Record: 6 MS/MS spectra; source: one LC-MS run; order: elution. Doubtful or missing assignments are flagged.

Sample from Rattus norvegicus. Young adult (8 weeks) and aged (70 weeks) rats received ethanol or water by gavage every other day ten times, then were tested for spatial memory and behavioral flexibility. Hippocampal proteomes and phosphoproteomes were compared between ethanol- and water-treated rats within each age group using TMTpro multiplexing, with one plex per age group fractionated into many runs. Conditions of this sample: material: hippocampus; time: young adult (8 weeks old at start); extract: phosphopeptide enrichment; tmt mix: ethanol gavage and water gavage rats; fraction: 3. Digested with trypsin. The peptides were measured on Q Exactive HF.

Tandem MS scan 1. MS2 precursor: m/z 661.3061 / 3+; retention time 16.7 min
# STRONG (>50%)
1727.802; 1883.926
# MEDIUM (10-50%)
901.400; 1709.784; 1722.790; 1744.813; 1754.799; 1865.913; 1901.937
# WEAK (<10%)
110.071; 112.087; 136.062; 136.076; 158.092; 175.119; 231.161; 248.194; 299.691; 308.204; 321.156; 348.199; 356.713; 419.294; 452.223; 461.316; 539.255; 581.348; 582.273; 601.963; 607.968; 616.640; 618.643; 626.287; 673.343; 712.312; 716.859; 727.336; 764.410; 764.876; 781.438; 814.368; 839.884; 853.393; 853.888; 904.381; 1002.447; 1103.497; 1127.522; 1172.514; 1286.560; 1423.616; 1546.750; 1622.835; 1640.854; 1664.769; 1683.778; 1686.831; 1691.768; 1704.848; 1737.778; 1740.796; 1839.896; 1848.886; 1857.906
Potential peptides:
1. (+304.21)-RHNS(+79.97)TTSSTSSGGYR	confident
Precursor error: -0.5 ppm; Bond coverage: 12 of 14; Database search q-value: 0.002; Protein match: Abl interactor 1 (Abi1, Q9QZM5); Observed mass: 1980.896 Da; Peptide ends: one end was not made by the enzyme
Identified fragments:
* 175.119 = y1
* 452.223 = y4
* 539.255 = y5
* 626.287 = y6
* 727.336 = y7
* 814.368 = y8
* 901.400 = y9
* 1002.447 = y10
* 1103.497 = y11
* 461.316 = b1
* 231.161 = b1²⁺
* 299.691 = b2²⁺
* 356.713 = b3²⁺
* 158.092 = y1-NH3
* 321.156 = y2-NH3
* 1172.514 = y12-H3PO4
* 1286.560 = y13-H3PO4
* 1423.616 = y14-H3PO4
* 712.312 = y14-H3PO4²⁺
* 581.348 = b2-NH3
* 348.199 = b3-NH3²⁺
* 781.438 = b4-H3PO4
* 673.343 = b10-H3PO4²⁺
* 716.859 = b11-H3PO4²⁺
* 1546.750 = b13-H3PO4
* 110.071 = immonium H
* 112.087 = immonium R-NH3
* 136.076 = immonium Y

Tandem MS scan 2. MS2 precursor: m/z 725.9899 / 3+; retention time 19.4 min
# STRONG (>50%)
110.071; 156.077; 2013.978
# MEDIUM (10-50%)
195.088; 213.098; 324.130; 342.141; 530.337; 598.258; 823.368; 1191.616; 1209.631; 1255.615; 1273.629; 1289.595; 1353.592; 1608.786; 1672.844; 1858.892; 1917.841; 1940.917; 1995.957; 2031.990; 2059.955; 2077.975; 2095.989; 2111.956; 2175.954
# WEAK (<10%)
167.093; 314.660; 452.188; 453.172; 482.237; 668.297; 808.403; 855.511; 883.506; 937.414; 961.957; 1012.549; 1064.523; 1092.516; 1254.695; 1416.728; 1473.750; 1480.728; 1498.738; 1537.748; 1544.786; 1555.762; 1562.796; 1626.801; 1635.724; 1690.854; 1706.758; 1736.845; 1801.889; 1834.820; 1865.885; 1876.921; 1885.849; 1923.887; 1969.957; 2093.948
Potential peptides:
1. (+304.21)-QS(+79.97)PTHEM(+15.99)NPRGAQEGH	likely
2. (+304.21)-QSPT(+79.97)HEM(+15.99)NPRGAQEGH	unlikely
Observed mass: 2174.948 Da
Identified fragments, assuming the first:
* 156.077 = y1
* 213.098 = y2
* 342.141 = y3
* 598.258 = y6
* 1635.724 = b11
* 1706.758 = b12
* 1834.820 = b13
* 195.088 = y2-H2O
* 324.130 = y3-H2O
* 452.188 = y4-H2O
* 453.172 = y4-NH3
* 1480.728 = b10-H3PO4
* 1537.748 = b11-H3PO4
* 1608.786 = b12-H3PO4
* 1736.845 = b13-H3PO4
* 1865.885 = b14-H3PO4
* 961.957 = b15-H3PO4²⁺
* 2175.954 = parent
* 110.071 = immonium H

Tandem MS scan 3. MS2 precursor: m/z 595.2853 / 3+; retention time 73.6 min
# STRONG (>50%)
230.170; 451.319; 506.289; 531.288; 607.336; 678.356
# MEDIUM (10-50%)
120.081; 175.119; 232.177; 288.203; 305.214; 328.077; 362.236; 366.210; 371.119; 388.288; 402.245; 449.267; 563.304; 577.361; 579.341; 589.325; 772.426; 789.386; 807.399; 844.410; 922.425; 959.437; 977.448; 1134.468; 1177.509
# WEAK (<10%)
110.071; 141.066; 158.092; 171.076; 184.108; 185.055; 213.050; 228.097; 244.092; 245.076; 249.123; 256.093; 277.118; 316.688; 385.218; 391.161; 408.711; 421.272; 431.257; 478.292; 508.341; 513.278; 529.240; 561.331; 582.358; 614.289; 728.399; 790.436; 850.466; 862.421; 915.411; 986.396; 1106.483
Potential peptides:
1. (+304.21)-GSGTAS(-18.01)DDEFENLR	likely
2. (+304.21)-GSGTASD(-18.01)DEFENLR	unlikely
Observed mass: 1782.834 Da
Identified fragments, assuming the first:
* 175.119 = y1
* 288.203 = y2
* 402.245 = y3
* 531.288 = y4
* 678.356 = y5
* 807.399 = y6
* 922.425 = y7
* 1177.509 = y10
* 362.236 = b1
* 449.267 = b2
* 506.289 = b3
* 607.336 = b4
* 862.421 = b7
* 977.448 = b8
* 1106.483 = b9
* 158.092 = y1-NH3
* 385.218 = y3-NH3
* 513.278 = y4-H2O
* 789.386 = y6-H2O
* 431.257 = b2-H2O
* 589.325 = b4-H2O
* 844.410 = b7-H2O
* 959.437 = b8-H2O
* 421.272 = a2
* 478.292 = a3
* 579.341 = a4
* 141.066 = internal AS(-18.01)
* 185.055 = internal S(-18.01)D
* 244.092 = internal EN
* 245.076 = internal DE
* 249.123 = internal EF-CO
* 256.093 = internal AS(-18.01)D
* 277.118 = internal EF
* 371.119 = internal AS(-18.01)DD
* 391.161 = internal FEN
* 120.081 = immonium F
* 305.214 = intact tag

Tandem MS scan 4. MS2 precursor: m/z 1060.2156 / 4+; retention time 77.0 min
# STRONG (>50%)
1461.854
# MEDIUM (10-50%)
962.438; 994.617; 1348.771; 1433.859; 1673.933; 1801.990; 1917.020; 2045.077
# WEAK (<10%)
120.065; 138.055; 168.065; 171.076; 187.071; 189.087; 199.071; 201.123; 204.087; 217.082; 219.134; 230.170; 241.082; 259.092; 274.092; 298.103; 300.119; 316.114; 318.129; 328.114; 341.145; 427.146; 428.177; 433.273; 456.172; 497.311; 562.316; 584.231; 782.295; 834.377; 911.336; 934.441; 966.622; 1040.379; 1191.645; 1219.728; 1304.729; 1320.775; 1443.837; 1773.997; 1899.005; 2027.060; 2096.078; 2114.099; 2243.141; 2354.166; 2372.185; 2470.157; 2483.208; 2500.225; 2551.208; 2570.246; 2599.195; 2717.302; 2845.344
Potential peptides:
1. (+304.21)-QEK(+304.21)PQELPDQDQS(+79.97)EEESEEGEEGEEGATSEVT	confident
Precursor error: -0.7 ppm; Bond coverage: 14 of 31; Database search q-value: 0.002; Protein match: Secretogranin-1 (Chgb, O35314); Observed mass: 4236.833 Da; Peptide ends: one end was not made by the enzyme
Identified fragments:
* 120.065 = y1
* 219.134 = y2
* 433.273 = b1
* 562.316 = b2
* 994.617 = b3
* 1219.728 = b5
* 1348.771 = b6
* 1461.854 = b7
* 1673.933 = b9
* 1801.990 = b10
* 1917.020 = b11
* 2045.077 = b12
* 2470.157 = b15
* 2599.195 = b16
* 201.123 = y2-H2O
* 1443.837 = b7-H2O
* 1899.005 = b11-H2O
* 2027.060 = b12-H2O
* 2114.099 = b13-H3PO4
* 2243.141 = b14-H3PO4
* 2372.185 = b15-H3PO4
* 2717.302 = b18-H3PO4
* 966.622 = a3
* 1320.775 = a6
* 1433.859 = a7
* 1773.997 = a10
* 171.076 = internal TS-H2O
* 187.071 = internal EG
* 189.087 = internal TS
* 199.071 = internal ES-H2O
* 217.082 = internal ES
* 241.082 = internal EE-H2O
* 259.092 = internal EE
* 298.103 = internal EEG-H2O
* 300.119 = internal TSE-H2O
* 316.114 = internal EEG
* 318.129 = internal TSE
* 341.145 = internal PDQ
* 456.172 = internal PDQD
* 584.231 = internal PDQDQ

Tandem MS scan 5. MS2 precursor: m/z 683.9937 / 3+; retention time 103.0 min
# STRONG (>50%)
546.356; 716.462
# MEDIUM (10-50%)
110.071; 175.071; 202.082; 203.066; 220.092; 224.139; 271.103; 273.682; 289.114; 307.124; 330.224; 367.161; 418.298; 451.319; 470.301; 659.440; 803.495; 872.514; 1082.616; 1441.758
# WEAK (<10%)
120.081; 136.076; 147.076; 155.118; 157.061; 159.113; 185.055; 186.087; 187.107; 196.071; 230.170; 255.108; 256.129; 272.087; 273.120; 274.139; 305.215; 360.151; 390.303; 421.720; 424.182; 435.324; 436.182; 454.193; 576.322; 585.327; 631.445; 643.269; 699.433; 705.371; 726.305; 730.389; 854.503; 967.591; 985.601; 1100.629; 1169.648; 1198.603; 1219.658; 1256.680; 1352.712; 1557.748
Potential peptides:
1. (+304.21)-LQLGSS(+79.97)LDSSNASVSSN	probable
Precursor error: +0.2 ppm; Bond coverage: 9 of 16; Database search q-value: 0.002; Protein match: calcium/calmodulin-dependent protein kinase (Camk1d, A6JLY7); Observed mass: 2048.959 Da; Peptide ends: one end was not made by the enzyme
Identified fragments:
* 220.092 = y2
* 307.124 = y3
* 418.298 = b1
* 546.356 = b2
* 659.440 = b3
* 716.462 = b4
* 803.495 = b5
* 1198.603 = b8
* 1557.748 = b12
* 202.082 = y2-H2O
* 203.066 = y2-NH3
* 289.114 = y3-H2O
* 699.433 = b4-NH3
* 872.514 = b6-H3PO4
* 985.601 = b7-H3PO4
* 1100.629 = b8-H3PO4
* 390.303 = a1
* 631.445 = a3
* 147.076 = internal SS-CO
* 157.061 = internal SS-H2O
* 159.113 = internal SV-CO
* 175.071 = internal SS
* 186.087 = internal NA
* 187.107 = internal SV
* 255.108 = internal SNA-H2O
* 256.129 = internal SVS-H2O
* 273.120 = internal SNA
* 274.139 = internal SVS
* 360.151 = internal SSNA
* 305.215 = intact tag

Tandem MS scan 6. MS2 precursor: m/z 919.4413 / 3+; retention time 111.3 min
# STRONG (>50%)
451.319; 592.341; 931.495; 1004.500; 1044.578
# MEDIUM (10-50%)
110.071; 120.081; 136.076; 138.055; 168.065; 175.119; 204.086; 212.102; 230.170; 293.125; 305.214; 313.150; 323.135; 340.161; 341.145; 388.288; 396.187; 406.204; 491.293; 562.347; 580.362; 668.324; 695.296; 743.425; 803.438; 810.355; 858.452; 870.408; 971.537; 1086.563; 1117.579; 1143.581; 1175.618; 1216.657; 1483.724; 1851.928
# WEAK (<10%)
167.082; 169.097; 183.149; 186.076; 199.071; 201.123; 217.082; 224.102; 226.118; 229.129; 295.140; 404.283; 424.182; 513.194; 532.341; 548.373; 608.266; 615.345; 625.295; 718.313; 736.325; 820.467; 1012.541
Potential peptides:
1. (+304.21)-WTPNQLMN(+0.98)GS(+79.97)VGDLDYEK(+304.21)	probable
Precursor error: -1.5 ppm; Bond coverage: 13 of 17; Observed mass: 2755.302 Da
Identified fragments:
* 451.319 = y1
* 580.362 = y2
* 743.425 = y3
* 858.452 = y4
* 971.537 = y5
* 1086.563 = y6
* 1143.581 = y7
* 491.293 = b1
* 592.341 = b2
* 803.438 = b4
* 931.495 = b5
* 1044.578 = b6
* 1175.618 = b7
* 562.347 = y2-H2O
* 1483.724 = y11-H3PO4
* 212.102 = internal PN
* 295.140 = internal TPN-H2O
* 313.150 = internal TPN
* 340.161 = internal PNQ
* 136.076 = immonium Y
* 305.214 = intact tag